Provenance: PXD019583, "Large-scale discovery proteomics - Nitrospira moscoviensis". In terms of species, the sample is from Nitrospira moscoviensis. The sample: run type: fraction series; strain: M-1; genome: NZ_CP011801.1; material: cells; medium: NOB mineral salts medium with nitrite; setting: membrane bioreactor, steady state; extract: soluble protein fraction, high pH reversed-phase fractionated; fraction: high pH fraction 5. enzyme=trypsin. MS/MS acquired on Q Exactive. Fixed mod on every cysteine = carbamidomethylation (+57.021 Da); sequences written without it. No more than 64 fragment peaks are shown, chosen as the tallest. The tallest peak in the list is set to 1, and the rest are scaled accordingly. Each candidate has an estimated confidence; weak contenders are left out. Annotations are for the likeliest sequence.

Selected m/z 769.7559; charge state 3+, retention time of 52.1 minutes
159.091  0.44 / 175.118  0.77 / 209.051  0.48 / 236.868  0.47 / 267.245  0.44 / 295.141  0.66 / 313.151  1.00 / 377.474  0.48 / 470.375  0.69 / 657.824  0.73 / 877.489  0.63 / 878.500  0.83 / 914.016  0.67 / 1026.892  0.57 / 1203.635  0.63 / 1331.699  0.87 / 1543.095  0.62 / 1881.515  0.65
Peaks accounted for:
ion	m/z
y1	175.118
int. PSQ-H2O	295.141
int. PSQ	313.151
y13-NH3++	657.824
y17++	877.489
y12	1203.635
y13	1331.699
Putative peptide: VAPSQAPVLIQGETGSGKEIVAR
Chance of being right: 0.60
Other possibilities: none of these - 0.40